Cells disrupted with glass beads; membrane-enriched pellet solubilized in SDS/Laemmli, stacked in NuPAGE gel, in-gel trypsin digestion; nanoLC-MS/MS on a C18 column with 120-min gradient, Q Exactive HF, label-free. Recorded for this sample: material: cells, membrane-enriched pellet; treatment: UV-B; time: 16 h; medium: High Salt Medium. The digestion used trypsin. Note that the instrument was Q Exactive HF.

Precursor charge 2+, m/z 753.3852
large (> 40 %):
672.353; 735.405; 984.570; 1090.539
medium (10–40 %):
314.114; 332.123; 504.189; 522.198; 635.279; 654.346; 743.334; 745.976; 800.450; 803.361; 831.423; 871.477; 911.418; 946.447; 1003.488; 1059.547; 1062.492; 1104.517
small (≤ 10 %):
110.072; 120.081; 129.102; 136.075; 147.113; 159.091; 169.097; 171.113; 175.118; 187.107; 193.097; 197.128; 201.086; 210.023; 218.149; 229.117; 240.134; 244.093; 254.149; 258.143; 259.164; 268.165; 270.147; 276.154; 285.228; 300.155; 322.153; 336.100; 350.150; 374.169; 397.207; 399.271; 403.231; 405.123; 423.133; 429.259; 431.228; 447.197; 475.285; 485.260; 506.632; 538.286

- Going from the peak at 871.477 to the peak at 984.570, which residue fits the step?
  The peaks are 113.093 apart, matching leucine or isoleucine (L/I) with residue mass 113.084.

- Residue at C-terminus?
  Lysine (K)

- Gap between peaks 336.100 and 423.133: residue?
  The separation is 87.033, consistent with serine (S) at residue mass 87.032.

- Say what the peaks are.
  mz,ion
672.353,y6
984.570,y9
871.477,y8
504.189,b4-H2O
800.450,y7
522.198,b4
635.279,b5
654.346,y6-H2O
423.133,b3
336.100,b2
405.123,b3-H2O
300.155,LAD internal
258.143,y2-H2O
129.102,y1-H2O
276.154,y2
397.207,PLAD internal
147.113,y1
120.081,imm. F

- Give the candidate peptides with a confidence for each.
  (fo)-FC(cam)SVIAKPLADEK (prob. 90%)

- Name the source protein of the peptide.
  H/ACA ribonucleoprotein complex subunit 2 (CHLRE_16g690500v5, A8JB67), residues 27 to 39.

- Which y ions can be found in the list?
  y1, y2, y6, y7, y8 and y9.